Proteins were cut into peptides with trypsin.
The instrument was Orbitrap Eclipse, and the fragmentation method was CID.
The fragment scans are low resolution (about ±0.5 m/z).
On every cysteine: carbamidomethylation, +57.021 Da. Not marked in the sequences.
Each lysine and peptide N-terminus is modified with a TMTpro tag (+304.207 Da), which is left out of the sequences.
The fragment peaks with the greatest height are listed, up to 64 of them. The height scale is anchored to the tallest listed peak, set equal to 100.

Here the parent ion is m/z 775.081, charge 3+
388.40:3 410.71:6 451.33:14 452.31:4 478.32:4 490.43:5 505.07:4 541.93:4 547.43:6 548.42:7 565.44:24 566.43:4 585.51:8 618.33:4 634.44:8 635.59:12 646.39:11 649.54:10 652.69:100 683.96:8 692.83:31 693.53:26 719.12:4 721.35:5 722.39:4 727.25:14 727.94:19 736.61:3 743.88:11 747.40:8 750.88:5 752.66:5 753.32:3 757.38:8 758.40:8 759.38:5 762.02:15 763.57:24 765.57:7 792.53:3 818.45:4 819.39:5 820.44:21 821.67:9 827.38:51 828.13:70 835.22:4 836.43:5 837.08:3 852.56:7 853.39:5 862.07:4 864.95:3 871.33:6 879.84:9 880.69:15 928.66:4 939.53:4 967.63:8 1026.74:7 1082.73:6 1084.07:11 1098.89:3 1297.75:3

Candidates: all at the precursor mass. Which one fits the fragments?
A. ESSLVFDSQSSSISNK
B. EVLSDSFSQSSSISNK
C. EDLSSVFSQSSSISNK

A (ESSLVFDSQSSSISNK). b and y ions matched: 13 for A, 10 for B and 10 for C.

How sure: 0.99
Peak identities:
mz,ion
451.33,y(1)
565.44,y(2)
652.69,y(3)
765.57,y(4)
852.56,y(5)
1026.74,y(7)
752.66,y(11)^2
721.35,b(4)
820.44,b(5)
967.63,b(6)
1082.73,b(7)
585.51,b(8)^2
1297.75,b(9)
649.54,b(9)^2
692.83,b(10)^2
736.61,b(11)^2
836.43,b(13)^2
879.84,b(14)^2
547.43,y(2)-H2O
548.42,y(2)-NH3
634.44,y(3)-H2O
747.40,y(4)-H2O
683.96,b(10)-H2O^2
727.25,b(11)-H2O^2
827.38,b(13)-H2O^2
452.31,y(1) isotope
566.43,y(2) isotope
853.39,y(5) isotope